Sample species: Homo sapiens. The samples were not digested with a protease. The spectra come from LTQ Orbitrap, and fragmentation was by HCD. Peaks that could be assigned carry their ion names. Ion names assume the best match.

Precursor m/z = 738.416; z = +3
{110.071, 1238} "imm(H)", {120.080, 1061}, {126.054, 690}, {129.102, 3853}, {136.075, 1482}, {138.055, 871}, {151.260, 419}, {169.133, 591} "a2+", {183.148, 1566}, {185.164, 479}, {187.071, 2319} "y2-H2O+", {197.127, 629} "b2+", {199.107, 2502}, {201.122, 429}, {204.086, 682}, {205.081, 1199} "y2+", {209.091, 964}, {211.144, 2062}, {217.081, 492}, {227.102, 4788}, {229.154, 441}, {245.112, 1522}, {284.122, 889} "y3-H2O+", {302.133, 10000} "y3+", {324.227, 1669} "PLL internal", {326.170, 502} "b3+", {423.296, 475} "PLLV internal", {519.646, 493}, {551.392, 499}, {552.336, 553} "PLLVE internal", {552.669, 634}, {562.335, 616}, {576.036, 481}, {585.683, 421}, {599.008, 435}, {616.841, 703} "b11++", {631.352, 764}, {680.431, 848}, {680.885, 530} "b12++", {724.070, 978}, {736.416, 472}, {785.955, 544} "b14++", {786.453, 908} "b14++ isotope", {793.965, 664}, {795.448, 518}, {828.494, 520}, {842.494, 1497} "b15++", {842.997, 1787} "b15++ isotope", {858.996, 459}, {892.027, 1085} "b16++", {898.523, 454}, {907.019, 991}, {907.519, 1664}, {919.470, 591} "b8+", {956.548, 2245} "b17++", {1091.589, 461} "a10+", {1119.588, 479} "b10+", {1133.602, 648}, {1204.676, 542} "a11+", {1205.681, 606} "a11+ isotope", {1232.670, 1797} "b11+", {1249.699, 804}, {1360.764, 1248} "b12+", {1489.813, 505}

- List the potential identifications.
  VPEHGRKDTVIKPLLVEPEG (prob. 0.99)

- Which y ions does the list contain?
  y2 and y3.

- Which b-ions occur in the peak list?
  b2, b3, b8, b10, b11, b12, b14, b15, b16 and b17.

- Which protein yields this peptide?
  Alpha-2-macroglobulin (A2M, P01023), residues 890 to 909.